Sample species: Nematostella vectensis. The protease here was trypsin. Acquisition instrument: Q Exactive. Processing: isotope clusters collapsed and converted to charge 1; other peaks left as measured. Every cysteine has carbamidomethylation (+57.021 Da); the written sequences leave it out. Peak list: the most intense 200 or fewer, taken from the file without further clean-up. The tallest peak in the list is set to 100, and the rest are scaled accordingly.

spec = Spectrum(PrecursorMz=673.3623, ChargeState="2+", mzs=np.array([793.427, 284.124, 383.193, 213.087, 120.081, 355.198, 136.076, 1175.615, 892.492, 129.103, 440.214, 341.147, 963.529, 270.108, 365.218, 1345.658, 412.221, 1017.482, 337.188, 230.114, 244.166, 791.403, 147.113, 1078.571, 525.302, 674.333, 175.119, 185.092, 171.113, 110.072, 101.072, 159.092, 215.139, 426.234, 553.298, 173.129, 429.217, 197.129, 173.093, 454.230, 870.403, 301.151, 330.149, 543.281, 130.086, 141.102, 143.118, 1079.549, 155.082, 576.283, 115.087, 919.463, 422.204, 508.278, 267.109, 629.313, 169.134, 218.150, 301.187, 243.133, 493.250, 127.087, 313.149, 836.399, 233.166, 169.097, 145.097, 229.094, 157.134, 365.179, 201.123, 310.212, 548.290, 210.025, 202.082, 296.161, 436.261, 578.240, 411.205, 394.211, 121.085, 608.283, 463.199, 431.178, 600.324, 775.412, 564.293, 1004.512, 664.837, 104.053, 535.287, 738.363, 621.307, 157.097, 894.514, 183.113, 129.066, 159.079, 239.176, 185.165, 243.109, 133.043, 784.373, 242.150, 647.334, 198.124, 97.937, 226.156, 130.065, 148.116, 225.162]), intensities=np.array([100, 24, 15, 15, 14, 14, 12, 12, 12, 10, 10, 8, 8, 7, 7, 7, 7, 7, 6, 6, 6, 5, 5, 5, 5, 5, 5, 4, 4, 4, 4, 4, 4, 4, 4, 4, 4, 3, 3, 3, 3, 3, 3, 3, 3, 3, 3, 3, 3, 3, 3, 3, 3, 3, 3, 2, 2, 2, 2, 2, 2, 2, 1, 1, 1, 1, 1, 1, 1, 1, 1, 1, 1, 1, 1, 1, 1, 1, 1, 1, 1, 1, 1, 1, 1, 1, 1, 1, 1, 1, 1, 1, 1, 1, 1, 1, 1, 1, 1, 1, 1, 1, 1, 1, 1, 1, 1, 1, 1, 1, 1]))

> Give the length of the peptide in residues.
Its length is 13 residues.

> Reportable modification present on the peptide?
Nope.

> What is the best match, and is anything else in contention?
LGPDAVPMTVFAK [firm]

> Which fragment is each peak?
104.053 (immonium M); 120.081 (immonium F); 121.085 (immonium F iso1); 127.087 (int GP-CO); 129.103 (y(1)-H2O); 130.086 (y(1)-NH3); 143.118 (a(2)); 147.113 (y(1)); 148.116 (y(1) iso1); 155.082 (int GP); 169.134 (int VP-CO); 171.113 (b(2)); 185.092 (int PD-CO); 197.129 (int VP); 201.123 (y(2)-NH3); 213.087 (int PD); 218.150 (y(2)); 270.108 (int GPD); 284.124 (int PDA); 330.149 (int PMT); 341.147 (int GPDA); 355.198 (a(4)); 365.179 (b(4)-H2O); 365.218 (y(3)); 383.193 (b(4)); 426.234 (a(5)); 429.217 (int VPMT); 454.230 (b(5)); 525.302 (a(6)); 535.287 (b(6)-H2O); 553.298 (b(6)); 576.283 (int PMTVF); 775.412 (y(7)-H2O); 793.427 (y(7)); 892.492 (y(8)); 963.529 (y(9)); 1175.615 (y(11))

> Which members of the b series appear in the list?
b2, b4, b5 and b6.

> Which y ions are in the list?
y1, y2, y3, y7, y8, y9 and y11.